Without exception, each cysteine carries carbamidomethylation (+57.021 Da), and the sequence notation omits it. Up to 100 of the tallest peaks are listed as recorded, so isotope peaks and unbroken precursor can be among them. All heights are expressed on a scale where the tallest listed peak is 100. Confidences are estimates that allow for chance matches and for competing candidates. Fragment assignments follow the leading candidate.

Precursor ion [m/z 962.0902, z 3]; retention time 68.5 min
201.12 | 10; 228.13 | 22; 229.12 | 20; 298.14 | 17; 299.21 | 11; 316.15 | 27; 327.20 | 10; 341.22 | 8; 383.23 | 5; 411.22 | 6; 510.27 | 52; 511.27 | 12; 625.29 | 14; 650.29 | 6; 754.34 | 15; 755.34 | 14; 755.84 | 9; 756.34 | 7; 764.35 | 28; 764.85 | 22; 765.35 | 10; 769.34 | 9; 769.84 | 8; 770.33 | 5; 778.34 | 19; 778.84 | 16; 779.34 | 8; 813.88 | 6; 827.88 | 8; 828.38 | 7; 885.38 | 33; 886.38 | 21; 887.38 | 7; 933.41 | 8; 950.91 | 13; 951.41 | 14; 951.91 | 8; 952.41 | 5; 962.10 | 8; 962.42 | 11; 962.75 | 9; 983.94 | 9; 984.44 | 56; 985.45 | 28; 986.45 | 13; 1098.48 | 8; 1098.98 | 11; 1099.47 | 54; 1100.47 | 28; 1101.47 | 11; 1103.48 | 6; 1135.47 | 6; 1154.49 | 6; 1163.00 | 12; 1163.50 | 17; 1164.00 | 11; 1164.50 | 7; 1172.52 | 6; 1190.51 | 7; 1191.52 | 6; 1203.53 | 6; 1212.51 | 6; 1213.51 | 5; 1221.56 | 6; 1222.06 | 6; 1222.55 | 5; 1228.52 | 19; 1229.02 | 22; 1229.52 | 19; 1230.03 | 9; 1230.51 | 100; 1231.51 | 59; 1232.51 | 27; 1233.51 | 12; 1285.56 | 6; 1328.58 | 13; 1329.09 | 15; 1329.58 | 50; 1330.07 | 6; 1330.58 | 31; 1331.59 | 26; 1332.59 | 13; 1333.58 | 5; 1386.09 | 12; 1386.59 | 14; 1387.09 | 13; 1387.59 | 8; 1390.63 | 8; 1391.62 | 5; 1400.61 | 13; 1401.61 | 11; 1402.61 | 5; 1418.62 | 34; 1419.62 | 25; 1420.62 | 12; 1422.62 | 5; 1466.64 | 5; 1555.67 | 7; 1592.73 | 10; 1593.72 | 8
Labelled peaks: 201.12 a2+, 229.12 b2+, 298.14 b3-H2O+, 316.15 b3+, 411.22 b4-H2O+, 510.27 y4+, 511.27 y4+ isotope, 625.29 y5+, 754.34 y6+, 755.34 y6+ isotope, 756.34 y6+ 2nd isotope, 769.34 b13-H2O++, 769.84 b13-H2O++ isotope, 770.33 b13-H2O++ 2nd isotope, 778.34 b13++, 778.84 b13++ isotope, 779.34 b13++ 2nd isotope, 827.88 b14++, 828.38 b14++ isotope, 885.38 y7+, 886.38 y7+ isotope, 887.38 y7+ 2nd isotope, 950.91 b16++, 951.41 b16++ isotope, 951.91 b16++ 2nd isotope, 952.41 b16++ 3rd isotope, 983.94 y16++, 984.44 y8+, 985.45 y8+ isotope, 986.45 y8+ 2nd isotope, 1098.48 y18++, 1098.98 y18++ isotope, 1099.47 y9+, 1100.47 y9+ isotope, 1101.47 y9+ 2nd isotope, 1163.00 y19++, 1163.50 y19++ isotope, 1164.00 y19++ 2nd isotope, 1164.50 y19++ 3rd isotope, 1203.53 b10+, 1212.51 y10-H2O+, 1213.51 y10-H2O+ isotope, 1228.52 y20++, 1229.02 y20++ isotope, 1229.52 y20++ 2nd isotope, 1230.03 y20++ 3rd isotope, 1230.51 y10+, 1231.51 y10+ isotope, 1232.51 y10+ 2nd isotope, 1233.51 y10+ 3rd isotope, 1328.58 y22++, 1329.09 y22++ isotope, 1329.58 y11+, 1330.58 y11+ isotope, 1331.59 y11+ 2nd isotope, 1332.59 y11+ 3rd isotope, 1386.09 y23++, 1386.59 y23++ isotope, 1387.09 y23++ 2nd isotope, 1387.59 y23++ 3rd isotope, 1390.63 a12+, 1391.62 a12+ isotope, 1400.61 b12-H2O+, 1401.61 b12-H2O+ isotope, 1402.61 b12-H2O+ 2nd isotope, 1418.62 b12+, 1419.62 b12+ isotope, 1420.62 b12+ 2nd isotope, 1466.64 y12+, 1555.67 b13+
Best candidate: IDSLMENDREQSHVMDVMEDSFTR, probability 0.99
Modifications: none
Molecular formula: C117H186N34O45S3
Calculated monoisotopic mass: 2883.2473 Da
Cleavages seen: 17 of 23
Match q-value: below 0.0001
Order not fixed by the main ion series: N7-D8, R9-E10, Q11-S12, S21-R24
Apparently also in the isolation window: VGAVIVEQDGAHLGLTSVSDHMNLCMK, 3+, precursor 961.14. Ions: 228.13 b3+, 327.20 b4+, 933.41 y7+, 1135.47 y9+, 1422.62 y12+, 1592.73 y14+

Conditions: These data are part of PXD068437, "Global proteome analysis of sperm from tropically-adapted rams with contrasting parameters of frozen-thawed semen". The specimen is from Ovis aries. Recorded for this sample: strain: hair sheep. Protein digestion was performed with trypsin. Measurements were performed with Q Exactive Plus as the instrument.